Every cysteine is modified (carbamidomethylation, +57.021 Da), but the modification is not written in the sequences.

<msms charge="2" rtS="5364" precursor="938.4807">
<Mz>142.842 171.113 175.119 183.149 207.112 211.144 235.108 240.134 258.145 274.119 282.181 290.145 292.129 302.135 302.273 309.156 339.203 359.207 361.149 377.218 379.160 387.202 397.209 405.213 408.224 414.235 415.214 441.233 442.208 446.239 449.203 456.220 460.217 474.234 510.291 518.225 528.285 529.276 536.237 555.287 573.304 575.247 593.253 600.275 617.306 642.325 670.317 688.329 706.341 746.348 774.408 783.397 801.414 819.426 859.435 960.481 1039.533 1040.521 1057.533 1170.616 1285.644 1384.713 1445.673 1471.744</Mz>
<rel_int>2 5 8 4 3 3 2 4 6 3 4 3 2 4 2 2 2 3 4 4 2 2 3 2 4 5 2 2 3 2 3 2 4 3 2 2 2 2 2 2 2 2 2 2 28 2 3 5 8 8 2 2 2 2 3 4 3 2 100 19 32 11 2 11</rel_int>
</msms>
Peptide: IGSFSVDLPTLEPMVDR
P(correct): 99%
Formula: C83H134N20O27S
Calculated monoisotopic mass: 1874.9448 Da
Explained intensity: 81%
Cleavages seen: 13 of 16
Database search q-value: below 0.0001
Taxon: Ectocarpus siliculosus
Neutral mass: 1874.947 Da
Interpreted peaks:
175.119	y1
290.145	y2
617.306	y5
746.348	y6
859.435	y7
960.481	y8
1057.533	y9
529.276	y9^2
1170.616	y10
1285.644	y11
1384.713	y12
1471.744	y13
171.113	b2
258.145	b3
405.213	b4
706.341	b7
819.426	b8
600.275	y5-NH3
240.134	b3-H2O
387.202	b4-H2O
474.234	b5-H2O
573.304	b6-H2O
688.329	b7-H2O
801.414	b8-H2O
377.218	a4
183.149	internal LP-CO
207.112	internal SF-CO
211.144	internal LP
235.108	internal SF
274.119	internal GSF-H2O
292.129	internal GSF
302.135	internal SVD
379.160	internal GSFS
441.233	internal PTLE
449.203	internal FSVD

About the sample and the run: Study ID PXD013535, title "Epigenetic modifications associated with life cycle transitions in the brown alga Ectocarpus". Derived from Ectocarpus siliculosus. Cleaved with trypsin. For these measurements the instrument was Q Exactive HF-X and fragmentation was done by HCD.